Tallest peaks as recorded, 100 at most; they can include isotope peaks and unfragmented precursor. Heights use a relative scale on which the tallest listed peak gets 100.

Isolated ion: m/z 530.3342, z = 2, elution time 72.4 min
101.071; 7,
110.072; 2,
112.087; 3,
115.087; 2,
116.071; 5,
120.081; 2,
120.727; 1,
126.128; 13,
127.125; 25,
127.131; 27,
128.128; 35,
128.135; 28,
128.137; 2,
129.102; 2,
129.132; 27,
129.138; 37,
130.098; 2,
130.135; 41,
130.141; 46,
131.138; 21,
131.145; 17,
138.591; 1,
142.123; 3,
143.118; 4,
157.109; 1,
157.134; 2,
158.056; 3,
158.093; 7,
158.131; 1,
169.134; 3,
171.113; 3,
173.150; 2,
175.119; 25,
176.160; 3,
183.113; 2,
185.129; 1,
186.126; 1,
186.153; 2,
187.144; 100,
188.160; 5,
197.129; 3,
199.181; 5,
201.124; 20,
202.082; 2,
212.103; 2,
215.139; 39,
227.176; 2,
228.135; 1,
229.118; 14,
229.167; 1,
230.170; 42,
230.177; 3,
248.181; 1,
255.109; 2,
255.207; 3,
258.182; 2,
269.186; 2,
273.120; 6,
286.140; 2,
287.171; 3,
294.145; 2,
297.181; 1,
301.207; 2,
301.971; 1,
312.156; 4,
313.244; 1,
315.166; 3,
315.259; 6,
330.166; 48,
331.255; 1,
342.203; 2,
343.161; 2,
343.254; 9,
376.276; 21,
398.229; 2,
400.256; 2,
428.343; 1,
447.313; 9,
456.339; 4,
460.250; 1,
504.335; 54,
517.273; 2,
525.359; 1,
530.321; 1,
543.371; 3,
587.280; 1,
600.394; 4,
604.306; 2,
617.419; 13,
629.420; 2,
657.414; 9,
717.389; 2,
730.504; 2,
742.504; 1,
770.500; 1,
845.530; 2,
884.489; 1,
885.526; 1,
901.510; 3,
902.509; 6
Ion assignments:
187.144 → a2
504.335 → y3
330.166 → b3
130.141 → reporter
230.170 → cleaved tag
130.135 → reporter
215.139 → b2
129.138 → reporter
128.128 → reporter
128.135 → reporter
129.132 → reporter
127.131 → reporter
127.125 → reporter
376.276 → y1
131.138 → reporter
201.124 → int LD-CO
131.145 → reporter
229.118 → int LD
126.128 → reporter
617.419 → y4
447.313 → y2
199.181 → int LI-CO
312.156 → b3-H2O
600.394 → y4-NH3
143.118 → int IG-CO
171.113 → int IG
197.129 → b2-H2O
730.504 → y5
342.203 → int LDL
845.530 → y6
128.137 → reporter
227.176 → int LI
Top candidate: TLDLIGAK[TMT6plex] - high
Mods: a TMT 6/10/11-plex tag on K8; Elemental formula: C45[13C]4H87N10[15N]O14; Precursor mass error: -0.0 ppm; Share of listed intensity explained: 78%; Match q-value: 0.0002; Neutral mass: 1058.654 Da

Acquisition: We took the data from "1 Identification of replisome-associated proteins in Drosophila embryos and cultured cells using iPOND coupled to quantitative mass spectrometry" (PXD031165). The sample derives from Drosophila melanogaster. Conditions of this sample: material: whole embryos; time: 3-5 h after egg laying (post-MZT); extract: iPOND streptavidin pull-down of EdU-labelled nascent chromatin; multiplexed conditions: EdU pulse and thymidine chase replicates. The digestion used trypsin. MS2 fragmentation method: HCD.